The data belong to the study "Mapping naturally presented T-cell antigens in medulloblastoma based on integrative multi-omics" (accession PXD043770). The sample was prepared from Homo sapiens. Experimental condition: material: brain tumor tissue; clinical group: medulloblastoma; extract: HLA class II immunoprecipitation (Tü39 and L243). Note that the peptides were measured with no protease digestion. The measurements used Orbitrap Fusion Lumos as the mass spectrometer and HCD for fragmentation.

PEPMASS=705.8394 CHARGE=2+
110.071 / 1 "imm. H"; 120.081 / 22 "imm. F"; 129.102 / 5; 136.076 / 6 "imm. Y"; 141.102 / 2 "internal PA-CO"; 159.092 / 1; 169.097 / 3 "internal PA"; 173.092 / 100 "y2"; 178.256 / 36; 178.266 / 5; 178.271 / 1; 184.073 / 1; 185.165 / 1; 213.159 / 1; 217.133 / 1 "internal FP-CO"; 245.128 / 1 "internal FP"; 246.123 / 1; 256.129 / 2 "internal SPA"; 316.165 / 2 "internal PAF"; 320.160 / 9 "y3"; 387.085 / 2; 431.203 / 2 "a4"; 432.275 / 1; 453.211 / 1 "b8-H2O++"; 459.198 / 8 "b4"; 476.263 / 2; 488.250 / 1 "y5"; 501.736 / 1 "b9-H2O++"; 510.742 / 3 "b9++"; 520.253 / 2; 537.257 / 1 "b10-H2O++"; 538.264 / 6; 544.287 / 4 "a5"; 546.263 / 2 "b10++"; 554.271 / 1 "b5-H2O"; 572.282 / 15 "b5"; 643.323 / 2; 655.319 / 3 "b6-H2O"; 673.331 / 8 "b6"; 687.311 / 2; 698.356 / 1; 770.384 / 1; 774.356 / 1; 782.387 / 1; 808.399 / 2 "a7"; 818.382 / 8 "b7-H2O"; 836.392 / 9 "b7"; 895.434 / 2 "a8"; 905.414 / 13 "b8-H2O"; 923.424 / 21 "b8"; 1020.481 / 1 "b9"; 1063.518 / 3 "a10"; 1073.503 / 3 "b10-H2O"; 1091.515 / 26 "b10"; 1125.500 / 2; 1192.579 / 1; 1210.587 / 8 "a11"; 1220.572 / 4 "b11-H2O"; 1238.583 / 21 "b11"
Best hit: GTYHITYSPAFPG
Confidence: high
Modified residues: none
Chemical formula: C67H91N15O19
Taxon: Homo sapiens